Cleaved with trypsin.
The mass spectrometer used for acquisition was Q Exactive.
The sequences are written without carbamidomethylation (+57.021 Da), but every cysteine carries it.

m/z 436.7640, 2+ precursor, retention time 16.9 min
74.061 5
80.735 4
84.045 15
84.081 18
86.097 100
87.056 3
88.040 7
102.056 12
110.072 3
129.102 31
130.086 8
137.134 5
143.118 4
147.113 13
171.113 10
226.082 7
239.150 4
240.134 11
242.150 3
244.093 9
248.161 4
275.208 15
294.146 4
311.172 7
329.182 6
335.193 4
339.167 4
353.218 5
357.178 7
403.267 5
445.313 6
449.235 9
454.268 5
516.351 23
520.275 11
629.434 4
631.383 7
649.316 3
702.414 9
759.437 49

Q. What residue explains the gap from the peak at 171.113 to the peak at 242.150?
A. Measured gap 71.037 versus residue mass 71.037: a match to alanine (A).

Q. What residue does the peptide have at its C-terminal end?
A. That is lysine (K).

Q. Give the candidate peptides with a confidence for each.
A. IGADIQKK
Probability: 99%

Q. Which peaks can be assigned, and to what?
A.
ion	m/z
imm. Q-NH3	84.045
imm. K-NH3	84.081
imm. L/I	86.097
imm. D	88.040
y1-H2O	129.102
y1-NH3	130.086
a2	143.118
y1	147.113
b2	171.113
b3	242.150
int(GAD)	244.093
y2	275.208
a4	329.182
b4-H2O	339.167
b4	357.178
y3	403.267
y4	516.351
y5	631.383
y6	702.414
y7	759.437
Likely co-fragmented peptide: EKITADEANSTK/3 at m/z 436.22, with y2 248.161, y3 335.193, y4 449.235, y5 520.275, y6 649.316